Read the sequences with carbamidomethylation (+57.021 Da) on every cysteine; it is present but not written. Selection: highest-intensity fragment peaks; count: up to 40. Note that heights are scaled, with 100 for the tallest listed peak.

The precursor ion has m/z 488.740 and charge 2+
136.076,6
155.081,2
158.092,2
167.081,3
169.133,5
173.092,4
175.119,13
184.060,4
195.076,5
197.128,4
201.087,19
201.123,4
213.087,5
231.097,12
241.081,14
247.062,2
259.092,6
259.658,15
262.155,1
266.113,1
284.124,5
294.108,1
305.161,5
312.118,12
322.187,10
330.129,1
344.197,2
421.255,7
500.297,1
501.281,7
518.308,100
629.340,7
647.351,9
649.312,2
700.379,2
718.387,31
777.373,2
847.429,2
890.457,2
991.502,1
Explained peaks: y1 +R at 175.119, y2 +F at 322.187, y3 +V at 421.255, y4 +P at 518.308, y4 2+ at 259.658, y5 +E at 647.351, y6 +A at 718.387, y7 +E at 847.429, b2 +EE at 259.092, b3 +A at 330.129, y1-NH3 at 158.092, y2-NH3 at 305.161, y4-H2O at 500.297, y4-NH3 at 501.281, y5-H2O at 629.340, y6-H2O at 700.379, b2-H2O at 241.081, b3-H2O at 312.118, a2 at 231.097, internal PV-CO at 169.133, internal EA-CO at 173.092, internal PV at 197.128, internal EA at 201.087, internal PVF at 344.197
What it could be:
  EEAEPVFR [confident]
Modifications: none; Monoisotopic mass: 975.4662 Da; Explained intensity: 86%; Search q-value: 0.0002; Source protein: Glutamate receptor ionotropic, NMDA 2D (Grin2d, Q03391); Position in protein: 248-255; Measured neutral mass: 975.465 Da; Residues whose order the peaks leave open: none

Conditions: Taxon: Mus musculus. Conditions of this sample: genotype: PSD95-GFP knock-in, Cre in vGAT inhibitory neurons; neuron type: inhibitory; extract: GFP nanobody pull-down of PSD95 complexes. Protein cleavage by trypsin. How were the spectra acquired? On LTQ, using HCD.